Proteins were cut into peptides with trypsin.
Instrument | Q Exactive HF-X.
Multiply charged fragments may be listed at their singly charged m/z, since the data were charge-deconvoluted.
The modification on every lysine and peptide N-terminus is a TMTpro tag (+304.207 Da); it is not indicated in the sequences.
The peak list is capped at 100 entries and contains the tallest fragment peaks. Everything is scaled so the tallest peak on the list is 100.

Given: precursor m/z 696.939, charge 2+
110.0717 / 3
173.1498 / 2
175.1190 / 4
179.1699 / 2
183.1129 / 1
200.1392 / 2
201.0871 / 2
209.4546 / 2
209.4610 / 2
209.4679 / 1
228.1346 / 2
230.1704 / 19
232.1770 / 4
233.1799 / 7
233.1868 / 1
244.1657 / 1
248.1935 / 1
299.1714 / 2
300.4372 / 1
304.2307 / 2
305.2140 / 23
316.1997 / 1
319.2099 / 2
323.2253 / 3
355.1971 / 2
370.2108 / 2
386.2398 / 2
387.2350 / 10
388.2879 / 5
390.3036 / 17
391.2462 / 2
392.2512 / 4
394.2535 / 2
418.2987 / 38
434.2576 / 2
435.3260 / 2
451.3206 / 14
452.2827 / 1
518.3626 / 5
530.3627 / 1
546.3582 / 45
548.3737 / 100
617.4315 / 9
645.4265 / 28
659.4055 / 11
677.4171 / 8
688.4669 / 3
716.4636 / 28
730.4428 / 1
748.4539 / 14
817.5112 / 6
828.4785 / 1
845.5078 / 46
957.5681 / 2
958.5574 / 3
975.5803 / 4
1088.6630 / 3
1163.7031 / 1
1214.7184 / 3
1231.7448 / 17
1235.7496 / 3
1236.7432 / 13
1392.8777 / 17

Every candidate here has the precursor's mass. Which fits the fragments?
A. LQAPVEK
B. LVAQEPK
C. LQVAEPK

C, that is, LQVAEPK.

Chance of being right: 0.99
Ions assigned:
451.3206: y1
548.3737: y2
677.4171: y3
748.4539: y4
975.5803: y6
418.2987: b1
546.3582: b2
645.4265: b3
716.4636: b4
845.5078: b5
530.3627: y2-H2O
659.4055: y3-H2O
730.4428: y4-H2O
957.5681: y6-H2O
958.5574: y6-NH3
828.4785: b5-NH3
390.3036: a1
518.3626: a2
617.4315: a3
688.4669: a4
817.5112: a5
1392.8777: parent
200.1392: int QV-CO
201.0871: int AE
228.1346: int QV
299.1714: int QVA
305.2140: cleaved tag